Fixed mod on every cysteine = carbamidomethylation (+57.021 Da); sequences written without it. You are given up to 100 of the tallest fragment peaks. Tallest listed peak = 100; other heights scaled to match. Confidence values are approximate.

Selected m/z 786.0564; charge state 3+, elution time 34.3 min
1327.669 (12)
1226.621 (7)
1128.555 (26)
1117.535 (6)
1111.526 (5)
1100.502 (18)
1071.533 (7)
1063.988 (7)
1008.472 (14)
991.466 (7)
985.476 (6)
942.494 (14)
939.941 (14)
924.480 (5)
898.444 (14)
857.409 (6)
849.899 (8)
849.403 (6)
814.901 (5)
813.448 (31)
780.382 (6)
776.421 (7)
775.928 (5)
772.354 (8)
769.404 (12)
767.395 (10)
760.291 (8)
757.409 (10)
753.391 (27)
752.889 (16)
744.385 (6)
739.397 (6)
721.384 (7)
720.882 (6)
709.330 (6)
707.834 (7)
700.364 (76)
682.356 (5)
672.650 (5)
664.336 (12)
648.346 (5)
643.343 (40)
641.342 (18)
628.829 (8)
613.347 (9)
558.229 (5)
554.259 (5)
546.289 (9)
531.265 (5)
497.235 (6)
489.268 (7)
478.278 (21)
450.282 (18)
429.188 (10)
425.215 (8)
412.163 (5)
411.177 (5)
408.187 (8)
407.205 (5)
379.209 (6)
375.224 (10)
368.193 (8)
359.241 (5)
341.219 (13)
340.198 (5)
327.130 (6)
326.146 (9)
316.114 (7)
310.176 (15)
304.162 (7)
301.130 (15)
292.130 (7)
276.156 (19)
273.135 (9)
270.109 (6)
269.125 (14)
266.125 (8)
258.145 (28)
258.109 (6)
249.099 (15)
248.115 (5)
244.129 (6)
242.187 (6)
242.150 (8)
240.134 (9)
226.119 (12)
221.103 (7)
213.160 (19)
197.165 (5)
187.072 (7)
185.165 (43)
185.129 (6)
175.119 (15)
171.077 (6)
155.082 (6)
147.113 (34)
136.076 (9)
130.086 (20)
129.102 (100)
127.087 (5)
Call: VLQHYQESDKGEELGPGNVQ(deam)K
Estimated confidence: 0.99
Mods: deamidation on Q20; Chemical formula: C101H158N28O37; Precursor error: +5.6 ppm; Share of listed intensity explained: 72%; Source protein: Mitochondrial carrier homolog 2 (MTCH2, Q9Y6C9); Location: 91-111; Observed mass: 2355.147 Da
Assigned peaks: 129.102: y1-H2O, 700.364: y7, 185.165: a2, 643.343: y6, 147.113: y1, 813.448: y8, 258.145: y2-H2O, 1128.555: y11, 478.278: b4, 130.086: y1-NH3, 276.156: y2, 213.160: b2, 641.342: b5, 450.282: a4, 1100.502: b9, 301.130: int HY, 939.941: y17^2, 269.125: int PGN, 898.444: b7, 1008.472: y18^2, 942.494: y9, 341.219: b3, 769.404: b6, 429.188: int QHY, 375.224: y3, 273.135: int HY-CO, 613.347: a5, 136.076: imm(Y), 546.289: y5, 326.146: int GPGN, 368.193: int PGNV, 242.150: int LQ, 849.899: y16-NH3^2, 772.354: b13^2, 266.125: int QH, 628.829: y12^2, 489.268: y4, 316.114: int GEE, 1063.988: y19-NH3^2, 991.466: b18^2, 707.834: b12^2, 292.130: int YQ, 187.072: int GE, 1071.533: y10, 857.409: b15^2, 379.209: int LQH, 985.476: b8, 497.235: int PGNVQ(deam), 849.403: y16-H2O^2, 258.109: int QE, 780.382: precursor-NH3^3, 244.129: int DK, 155.082: int GP, 127.087: int GP-CO, 672.650: y18^3, 924.480: y9-H2O, 558.229: int HYQE, 1111.526: y11-NH3

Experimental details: The sample was obtained from Homo sapiens. Cleaved with trypsin. Fragment ions were generated by HCD.